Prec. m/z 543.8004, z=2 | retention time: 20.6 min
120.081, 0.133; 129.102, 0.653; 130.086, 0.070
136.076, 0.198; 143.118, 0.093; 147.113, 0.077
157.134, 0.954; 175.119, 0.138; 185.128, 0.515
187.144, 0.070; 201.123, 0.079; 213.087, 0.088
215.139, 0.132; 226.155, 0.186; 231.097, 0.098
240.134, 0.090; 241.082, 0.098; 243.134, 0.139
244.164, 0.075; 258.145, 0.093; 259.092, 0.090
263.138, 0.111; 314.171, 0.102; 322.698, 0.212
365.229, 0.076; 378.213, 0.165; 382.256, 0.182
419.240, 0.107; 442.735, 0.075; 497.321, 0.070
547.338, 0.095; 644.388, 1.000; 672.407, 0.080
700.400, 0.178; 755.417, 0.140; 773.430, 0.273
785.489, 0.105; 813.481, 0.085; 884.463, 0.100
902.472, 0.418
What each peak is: 263.138 y2 +PF, 419.240 y3 +R, 547.338 y4 +K, 644.388 y5 +P, 322.698 y5++, 773.430 y6 +E, 902.472 y7 +E, 185.128 b2 +AL, 314.171 b3 +E, 755.417 y6-H2O, 378.213 y6-H2O++, 884.463 y7-H2O, 442.735 y7-H2O++, 157.134 a2, 215.139 int(LE-CO), 226.155 int(PK), 231.097 int(EE-CO), 241.082 int(EE-H2O), 243.134 int(LE), 259.092 int(EE), 382.256 int(PKR), 120.081 Imm-F
Best match: ALEEPKRPF - 99%
Chemical formula: C50H79N13O14
Precursor mass error: -0.6 ppm
Backbone bonds with an ion: 6 of 8
Specificity: one end was not made by the enzyme
Stretches of unproven order: A1-L2, P8-F9

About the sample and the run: The sample: organism: Alternaria alternata; material: resting conidia. Digest: trypsin. The mass spectrometer was Q Exactive.